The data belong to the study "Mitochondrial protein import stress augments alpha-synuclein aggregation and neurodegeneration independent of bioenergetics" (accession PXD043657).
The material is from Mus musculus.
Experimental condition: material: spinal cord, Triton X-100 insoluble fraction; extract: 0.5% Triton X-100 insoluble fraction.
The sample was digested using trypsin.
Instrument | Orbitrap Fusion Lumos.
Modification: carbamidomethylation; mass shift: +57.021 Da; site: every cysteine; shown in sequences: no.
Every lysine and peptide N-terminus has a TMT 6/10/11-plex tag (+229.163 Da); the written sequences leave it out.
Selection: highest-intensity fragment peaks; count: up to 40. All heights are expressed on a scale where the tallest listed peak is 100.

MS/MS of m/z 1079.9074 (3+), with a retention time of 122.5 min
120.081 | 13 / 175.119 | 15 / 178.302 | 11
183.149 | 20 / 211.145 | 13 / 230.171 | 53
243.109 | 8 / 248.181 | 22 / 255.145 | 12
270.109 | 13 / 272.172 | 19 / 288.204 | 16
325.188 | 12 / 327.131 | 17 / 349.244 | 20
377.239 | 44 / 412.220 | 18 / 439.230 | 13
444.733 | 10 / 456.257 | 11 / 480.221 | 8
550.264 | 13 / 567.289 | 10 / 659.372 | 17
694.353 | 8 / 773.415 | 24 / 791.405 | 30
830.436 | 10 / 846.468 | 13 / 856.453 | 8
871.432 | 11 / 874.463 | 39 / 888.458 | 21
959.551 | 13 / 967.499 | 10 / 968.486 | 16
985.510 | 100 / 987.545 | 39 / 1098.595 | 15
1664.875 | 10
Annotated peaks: 175.119 [y1]; 272.172 [y2]; 694.353 [y6]; 791.405 [y7]; 888.458 [y8]; 444.733 [y8++]; 985.510 [y9]; 1098.595 [y10]; 1664.875 [y15]; 377.239 [b1]; 659.372 [b4]; 773.415 [b5]; 874.463 [b6]; 987.545 [b7]; 255.145 [y2-NH3]; 871.432 [y8-NH3]; 967.499 [y9-H2O]; 968.486 [y9-NH3]; 856.453 [b6-H2O]; 349.244 [a1]; 846.468 [a6]; 959.551 [a7]; 183.149 [internal-LP-CO]; 211.145 [internal-LP]; 243.109 [internal-QN]; 270.109 [internal-PGD]; 325.188 [internal-PLN]; 327.131 [internal-PGDG]; 439.230 [internal-PLNN]; 567.289 [internal-PLNNQ]; 120.081 [imm(F)]; 230.171 [cleaved tag]
Possible identities:
1. FPGQNTLPGDGLFPLNNQLPPPSSTFPR: very likely
Mods: only the fixed ones; Molecular formula: C146[13C]4H226N37[15N]O42; Calculated monoisotopic mass: 3236.6821 Da; Precursor mass error: +5.6 ppm; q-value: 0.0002; Residues whose order the peaks leave open: P2-Q4, P8-F13, P14-Q18, S23-F26